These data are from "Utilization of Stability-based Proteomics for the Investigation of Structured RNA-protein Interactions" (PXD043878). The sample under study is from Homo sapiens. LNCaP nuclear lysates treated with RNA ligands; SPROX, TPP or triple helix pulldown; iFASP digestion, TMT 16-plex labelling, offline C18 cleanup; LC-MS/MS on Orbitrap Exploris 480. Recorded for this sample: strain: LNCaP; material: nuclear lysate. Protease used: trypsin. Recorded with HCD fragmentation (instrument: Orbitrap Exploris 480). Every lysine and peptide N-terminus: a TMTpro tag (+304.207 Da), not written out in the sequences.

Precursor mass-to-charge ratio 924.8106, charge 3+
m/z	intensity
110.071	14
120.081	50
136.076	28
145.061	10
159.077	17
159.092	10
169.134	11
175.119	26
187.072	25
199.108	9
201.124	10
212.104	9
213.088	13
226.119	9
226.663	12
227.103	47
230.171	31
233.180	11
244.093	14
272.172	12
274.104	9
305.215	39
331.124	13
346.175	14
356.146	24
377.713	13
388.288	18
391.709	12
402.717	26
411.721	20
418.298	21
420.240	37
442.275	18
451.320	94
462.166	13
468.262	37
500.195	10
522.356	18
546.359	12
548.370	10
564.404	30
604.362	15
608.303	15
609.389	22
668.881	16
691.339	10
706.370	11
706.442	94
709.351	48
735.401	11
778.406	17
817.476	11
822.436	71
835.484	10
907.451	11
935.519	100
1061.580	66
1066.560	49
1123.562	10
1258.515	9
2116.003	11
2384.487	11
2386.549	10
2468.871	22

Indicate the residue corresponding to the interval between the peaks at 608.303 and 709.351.
The step is 101.048; threonine (T) has residue mass 101.048 and matches it.

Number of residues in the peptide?
21 residues in total.

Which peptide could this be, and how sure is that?
N[Deamidated]GMTLLMMGSADALPEEPSAK
Certainty: secure, 99%

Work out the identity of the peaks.
- 145.061: int(GS)
- 159.077: int(SA)
- 187.072: int(AD)
- 199.108: int(PE-CO)
- 227.103: int(PE)
- 274.104: int(SAD)
- 305.215: tag ion
- 331.124: int(GSAD)
- 356.146: int(PEE)
- 420.240: b1
- 451.320: y1
- 522.356: y2
- 608.303: b3
- 609.389: y3
- 691.339: b4-H2O
- 706.442: y4
- 709.351: b4
- 817.476: y5-H2O
- 822.436: b5
- 835.484: y5
- 935.519: b6
- 1061.580: y7
- 1066.560: b7

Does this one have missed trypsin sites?
No missed sites.

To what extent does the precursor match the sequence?
The expected m/z is 924.8086, making the error +2.1 ppm.